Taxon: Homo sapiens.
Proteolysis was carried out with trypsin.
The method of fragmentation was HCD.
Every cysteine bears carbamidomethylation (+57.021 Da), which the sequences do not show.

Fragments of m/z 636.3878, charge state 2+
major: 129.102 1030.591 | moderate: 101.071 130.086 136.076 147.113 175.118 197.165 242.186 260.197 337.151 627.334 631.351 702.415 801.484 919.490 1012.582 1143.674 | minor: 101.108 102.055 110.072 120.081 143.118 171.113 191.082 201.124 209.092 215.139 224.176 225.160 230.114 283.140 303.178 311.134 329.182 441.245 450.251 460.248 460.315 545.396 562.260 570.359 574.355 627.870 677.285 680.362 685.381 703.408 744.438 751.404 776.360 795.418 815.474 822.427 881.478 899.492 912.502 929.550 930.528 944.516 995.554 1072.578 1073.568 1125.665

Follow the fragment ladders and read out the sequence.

Precursor m/z 636.3878, charge 2+, neutral mass 1270.761 Da.

y ladder, starting at 19.018 for water plus a proton, read from the C-terminus:
y1 147.113: +128.095 = K
y2 260.197: +113.084 = L/I
y4 460.315: +200.118 = a mass that would fit L/I + S, or T + V
y5 574.355: +114.040 = N
y6 702.415: +128.060 = Q
y7 801.484: +99.069 = V
y8 929.550: +128.066 = Q
y9 1030.591: +101.041 = T
y10 1143.674: +113.083 = L/I
Interval from the last y ion to the full peptide (MH+): 128.09 = K

The b series goes from the N-terminus, and its starting value is a proton (1.007):
b2 242.186: +241.179 = a mass that would fit K + L/I
b 570.359: +328.173 = a gap, left open
b 899.492: +329.133 = a gap, left open
b 1012.582: +113.090 = L/I
b 1125.665: +113.083 = L/I
From the last b ion to the whole peptide (MH+, less water): 128.09 = K

From b 899.492, y 460.315 and the neutral mass: 87.03 = S

The sequence assigned to this spectrum is KLTQVQNSLLK, and its computed mass is 1270.761 Da. The steps do not tell L from I, so the letters chosen there are not shown by the ladders.

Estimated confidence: very high
Fragment ions:
| m/z | ion |
|---|---|
| 147.113 | y1 |
| 260.197 | y2 |
| 460.315 | y4 |
| 574.355 | y5 |
| 702.415 | y6 |
| 801.484 | y7 |
| 929.550 | y8 |
| 1030.591 | y9 |
| 1143.674 | y10 |
| 242.186 | b2 |
| 570.359 | b5 |
| 899.492 | b8 |
| 450.251 | b8++ |
| 1012.582 | b9 |
| 1125.665 | b10 |
| 129.102 | y1-H2O |
| 130.086 | y1-NH3 |
| 224.176 | b2-H2O |
| 225.160 | b2-NH3 |
| 881.478 | b8-H2O |
| 441.245 | b8-H2O++ |
| 995.554 | b9-NH3 |
| 101.108 | a1 |
| 627.870 | p-NH3++ |
| 201.124 | internal-SL |
| 215.139 | internal-LT |
| 230.114 | internal-TQ |
| 329.182 | internal-TQV |
| 101.071 | imm. Q |